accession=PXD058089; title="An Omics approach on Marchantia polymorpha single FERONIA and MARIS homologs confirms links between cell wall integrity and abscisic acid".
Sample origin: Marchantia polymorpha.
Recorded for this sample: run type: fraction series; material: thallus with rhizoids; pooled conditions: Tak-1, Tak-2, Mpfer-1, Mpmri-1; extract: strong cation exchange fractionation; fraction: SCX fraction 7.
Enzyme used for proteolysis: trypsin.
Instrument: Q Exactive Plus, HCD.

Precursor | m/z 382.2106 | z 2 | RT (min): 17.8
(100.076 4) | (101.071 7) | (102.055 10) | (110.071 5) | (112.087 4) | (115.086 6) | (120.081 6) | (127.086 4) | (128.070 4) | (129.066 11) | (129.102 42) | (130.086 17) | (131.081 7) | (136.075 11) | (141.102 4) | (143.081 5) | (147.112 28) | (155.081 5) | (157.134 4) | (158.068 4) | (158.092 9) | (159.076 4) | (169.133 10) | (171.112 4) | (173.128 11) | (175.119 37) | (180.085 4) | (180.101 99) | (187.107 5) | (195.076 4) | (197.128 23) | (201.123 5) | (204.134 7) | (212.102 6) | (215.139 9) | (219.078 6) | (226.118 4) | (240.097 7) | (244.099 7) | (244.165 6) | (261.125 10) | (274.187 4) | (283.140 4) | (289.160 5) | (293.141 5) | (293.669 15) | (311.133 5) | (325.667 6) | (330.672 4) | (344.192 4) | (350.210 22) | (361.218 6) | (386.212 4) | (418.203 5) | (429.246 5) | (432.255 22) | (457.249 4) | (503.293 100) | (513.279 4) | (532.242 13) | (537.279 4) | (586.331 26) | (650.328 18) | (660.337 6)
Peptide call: LM(ox)AASVR (prob. 0.99)
PTMs: oxidation on M2; Calculated monoisotopic mass: 762.4058 Da; Precursor mass error: +1.1 ppm; Backbone bonds with an ion: 6 of 6; Measured neutral mass: 762.407 Da; Residues the ladder does not order: none
Interpreted peaks: 175.119 = y1+ | 274.187 = y2+ | 361.218 = y3+ | 432.255 = y4+ | 503.293 = y5+ | 650.328 = y6+ | 325.667 = y6++ | 261.125 = b2+ | 158.092 = y1-NH3+ | 344.192 = y3-NH3+ | 586.331 = y6-CH4SO+ | 293.669 = y6-CH4SO++ | 197.128 = b2-CH4SO+ | 350.210 = precursor-CH4SO++ | 112.087 = R-NH3 immonium